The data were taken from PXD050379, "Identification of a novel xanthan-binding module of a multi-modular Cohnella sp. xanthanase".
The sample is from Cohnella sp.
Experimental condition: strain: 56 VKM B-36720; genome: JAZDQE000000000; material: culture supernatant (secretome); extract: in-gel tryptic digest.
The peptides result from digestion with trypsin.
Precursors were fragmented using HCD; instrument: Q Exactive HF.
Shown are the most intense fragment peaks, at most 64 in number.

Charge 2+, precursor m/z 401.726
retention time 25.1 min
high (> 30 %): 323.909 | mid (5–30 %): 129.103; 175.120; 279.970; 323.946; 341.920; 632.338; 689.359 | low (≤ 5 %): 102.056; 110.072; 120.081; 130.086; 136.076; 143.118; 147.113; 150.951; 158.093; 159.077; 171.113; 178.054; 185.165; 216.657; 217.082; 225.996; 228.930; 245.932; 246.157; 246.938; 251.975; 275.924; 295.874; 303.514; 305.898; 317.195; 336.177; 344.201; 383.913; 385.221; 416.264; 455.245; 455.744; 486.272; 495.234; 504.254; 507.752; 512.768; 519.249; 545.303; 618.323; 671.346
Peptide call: IGSEVAAR, secure
PTMs: none
Chemical formula: C33H59N11O12
Theoretical neutral mass: 801.4345 Da
Explained intensity: 19%
Bonds covered: 7 of 7
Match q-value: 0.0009
Precursor neutral mass: 801.437 Da
Order not shown by the fragments: none
Peak assignments:
| m/z | ion |
|---|---|
| 102.06 | imm. E |
| 143.12 | a2 |
| 158.09 | y1-NH3 |
| 171.11 | b2 |
| 175.12 | y1 |
| 246.16 | y2 |
| 317.20 | y3 |
| 336.18 | y7-H2O++ |
| 416.26 | y4 |
| 545.30 | y5 |
| 632.34 | y6 |
| 671.35 | y7-H2O |
| 689.36 | y7 |